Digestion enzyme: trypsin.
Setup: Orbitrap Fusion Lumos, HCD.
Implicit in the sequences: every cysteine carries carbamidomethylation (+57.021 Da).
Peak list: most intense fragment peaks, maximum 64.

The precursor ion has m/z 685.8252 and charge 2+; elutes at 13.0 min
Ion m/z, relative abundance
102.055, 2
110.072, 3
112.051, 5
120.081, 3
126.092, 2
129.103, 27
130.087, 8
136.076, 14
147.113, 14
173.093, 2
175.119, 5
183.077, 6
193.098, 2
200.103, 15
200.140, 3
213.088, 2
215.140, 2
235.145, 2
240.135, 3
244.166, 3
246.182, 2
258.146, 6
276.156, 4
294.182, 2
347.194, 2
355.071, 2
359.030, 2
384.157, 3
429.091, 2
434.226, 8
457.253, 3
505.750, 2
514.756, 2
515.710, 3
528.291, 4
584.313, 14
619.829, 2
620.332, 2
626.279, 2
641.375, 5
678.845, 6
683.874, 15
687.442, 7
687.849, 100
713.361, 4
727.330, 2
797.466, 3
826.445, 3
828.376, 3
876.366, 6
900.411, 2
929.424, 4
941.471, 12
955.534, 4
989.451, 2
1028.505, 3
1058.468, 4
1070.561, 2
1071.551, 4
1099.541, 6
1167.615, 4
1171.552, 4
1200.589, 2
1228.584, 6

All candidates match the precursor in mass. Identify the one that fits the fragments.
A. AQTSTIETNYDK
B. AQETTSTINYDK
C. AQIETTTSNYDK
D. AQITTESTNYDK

Best fit: C

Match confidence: secure
Explained peaks: 147.113 [y1], 626.279 [y5], 727.330 [y6], 828.376 [y7], 929.424 [y8], 1058.468 [y9], 1171.552 [y10], 200.103 [b2], 129.103 [y1-H2O], 130.087 [y1-NH3], 183.077 [b2-NH3], 102.055 [immonium E], 136.076 [immonium Y]